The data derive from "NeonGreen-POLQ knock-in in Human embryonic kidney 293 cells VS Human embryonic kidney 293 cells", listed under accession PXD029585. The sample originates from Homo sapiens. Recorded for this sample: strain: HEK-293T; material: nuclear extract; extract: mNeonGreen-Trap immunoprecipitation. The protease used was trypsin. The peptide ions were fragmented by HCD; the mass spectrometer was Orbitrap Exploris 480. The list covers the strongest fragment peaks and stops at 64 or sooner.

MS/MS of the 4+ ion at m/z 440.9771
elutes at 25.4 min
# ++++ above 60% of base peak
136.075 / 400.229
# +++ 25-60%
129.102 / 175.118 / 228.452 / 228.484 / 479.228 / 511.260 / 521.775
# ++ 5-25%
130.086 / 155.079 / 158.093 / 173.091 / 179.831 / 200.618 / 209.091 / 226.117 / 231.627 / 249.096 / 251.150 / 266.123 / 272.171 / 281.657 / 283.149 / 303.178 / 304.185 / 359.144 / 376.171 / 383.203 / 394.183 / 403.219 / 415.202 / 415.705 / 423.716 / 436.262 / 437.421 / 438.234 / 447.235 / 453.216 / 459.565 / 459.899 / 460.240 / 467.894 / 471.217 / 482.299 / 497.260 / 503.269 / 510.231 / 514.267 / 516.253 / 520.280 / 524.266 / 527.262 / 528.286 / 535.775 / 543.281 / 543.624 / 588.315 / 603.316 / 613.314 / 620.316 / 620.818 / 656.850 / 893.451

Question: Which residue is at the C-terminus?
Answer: R = arginine.

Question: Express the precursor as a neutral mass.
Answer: 1759.879 Da; that is (m/z − 1.00728) times 4.

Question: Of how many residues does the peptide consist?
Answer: Its length is 15 residues.

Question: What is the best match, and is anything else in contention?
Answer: NKDRPAM(ox)QLYQPGAR
Match probability: 98%

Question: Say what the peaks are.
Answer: y4 at 400.23 | imm. Y at 136.08 | y1 at 175.12 | b8²⁺ at 479.23 | y5-NH3 at 511.26 | y4²⁺ at 200.62 | b9²⁺ at 535.78 | y4-NH3 at 383.20 | y3 at 303.18 | b7²⁺ iso1 at 415.71 | b4 at 514.27 | b7²⁺ at 415.20 | y1-NH3 at 158.09 | y5 at 528.29 | b9-NH3²⁺ at 527.26 | internal PG at 155.08 | b8-CH4SO at 893.45 | b2-NH3 at 226.12

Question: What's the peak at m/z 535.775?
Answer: m/z 535.775: b9²⁺, the first 9 residues (NKDRPAMQL), charge 2+.